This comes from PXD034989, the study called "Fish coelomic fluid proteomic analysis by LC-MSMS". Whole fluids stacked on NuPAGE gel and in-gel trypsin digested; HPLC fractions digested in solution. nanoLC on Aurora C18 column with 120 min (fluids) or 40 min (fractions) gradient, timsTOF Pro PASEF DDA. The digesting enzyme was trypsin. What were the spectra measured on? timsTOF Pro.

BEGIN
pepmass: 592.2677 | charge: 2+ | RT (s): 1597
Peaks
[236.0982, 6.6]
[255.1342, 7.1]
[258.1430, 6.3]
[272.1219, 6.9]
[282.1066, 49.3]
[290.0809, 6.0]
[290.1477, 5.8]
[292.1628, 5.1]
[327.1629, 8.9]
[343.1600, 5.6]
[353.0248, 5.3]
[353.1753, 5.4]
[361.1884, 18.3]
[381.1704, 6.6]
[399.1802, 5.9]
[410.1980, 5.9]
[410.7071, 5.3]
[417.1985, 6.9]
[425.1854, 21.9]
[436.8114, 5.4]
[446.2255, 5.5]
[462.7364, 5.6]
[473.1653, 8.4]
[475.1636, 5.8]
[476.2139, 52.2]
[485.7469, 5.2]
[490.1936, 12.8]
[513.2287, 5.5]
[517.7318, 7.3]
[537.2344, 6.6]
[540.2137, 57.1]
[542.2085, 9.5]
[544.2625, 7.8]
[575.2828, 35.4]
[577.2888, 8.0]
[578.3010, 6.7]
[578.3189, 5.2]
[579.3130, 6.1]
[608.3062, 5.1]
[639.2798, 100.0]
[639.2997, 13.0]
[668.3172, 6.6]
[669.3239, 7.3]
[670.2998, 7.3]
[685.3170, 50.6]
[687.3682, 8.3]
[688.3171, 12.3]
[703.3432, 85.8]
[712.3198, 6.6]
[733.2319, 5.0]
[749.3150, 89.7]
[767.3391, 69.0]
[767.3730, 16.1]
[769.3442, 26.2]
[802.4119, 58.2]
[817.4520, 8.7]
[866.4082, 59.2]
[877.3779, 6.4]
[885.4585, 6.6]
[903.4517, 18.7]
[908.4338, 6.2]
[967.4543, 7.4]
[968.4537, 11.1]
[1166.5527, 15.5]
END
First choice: DTTVQVDMM(+15.99)K
Confidence: tentative
Also possible: DTTVQVDM(+15.99)MK, tentative
The peaks do not settle the modification site.
Matched peaks (best match): 343.1600 is internal-QVD | 361.1884 is y3-CH4SO | 417.1985 is b4 | 425.1854 is y3 | 476.2139 is y4-CH4SO | 540.2137 is y4 | 575.2828 is y5-CH4SO | 639.2798 is y5 | 703.3432 is y6-CH4SO | 767.3391 is y6 | 802.4119 is y7-CH4SO | 866.4082 is y7 | 903.4517 is y8-CH4SO | 967.4543 is y8